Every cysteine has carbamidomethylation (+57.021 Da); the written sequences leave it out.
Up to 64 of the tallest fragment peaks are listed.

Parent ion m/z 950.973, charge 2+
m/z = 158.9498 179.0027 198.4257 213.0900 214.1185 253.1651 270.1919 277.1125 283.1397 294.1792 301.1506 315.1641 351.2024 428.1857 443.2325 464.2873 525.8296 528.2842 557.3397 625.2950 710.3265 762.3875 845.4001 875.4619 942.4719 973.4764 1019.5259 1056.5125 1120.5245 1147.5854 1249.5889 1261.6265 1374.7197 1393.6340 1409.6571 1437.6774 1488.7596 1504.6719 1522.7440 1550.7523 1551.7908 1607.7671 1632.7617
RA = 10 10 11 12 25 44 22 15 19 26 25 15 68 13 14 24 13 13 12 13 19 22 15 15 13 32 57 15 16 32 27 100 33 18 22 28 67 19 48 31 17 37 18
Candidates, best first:
* IRPGEYEQFESTIGFK (prob. 99%)
Mods: none
Elemental formula: C87H129N21O27
Calculated mass: 1899.9367 Da
Explained intensity: 42%
Source protein: Band 4.1-like protein 1 (EPB41L1, Q9H4G0)
Protein positions: 338-353
Taxon: Homo sapiens
Order not fixed by the main ion series: I1-R2, P3-E7, S11-T12, F15-K16
Assigned peaks:
- y2+, 294.1792
- y3+, 351.2024
- y4+, 464.2873
- b2+, 270.1919
- b7+, 845.4001
- b8+, 973.4764
- b9+, 1120.5245
- b10+, 1249.5889
- b10++, 625.2950
- b12+, 1437.6774
- b13+, 1550.7523
- b14+, 1607.7671
- b2-NH3+, 253.1651
- b12-H2O++, 710.3265
- a13+, 1522.7440
- parent-NH3++, 942.4719

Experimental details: The sample was taken from Homo sapiens. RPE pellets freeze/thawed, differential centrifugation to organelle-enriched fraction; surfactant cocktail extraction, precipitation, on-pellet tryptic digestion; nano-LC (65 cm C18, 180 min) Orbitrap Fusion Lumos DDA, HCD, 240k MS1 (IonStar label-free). Sample details: material: retinal pigment epithelium, organelle-enriched fraction; clinical group: early AMD (Minnesota Grading System stage 2). Peptides were generated by digestion with trypsin. The spectra were recorded on Orbitrap Fusion Lumos.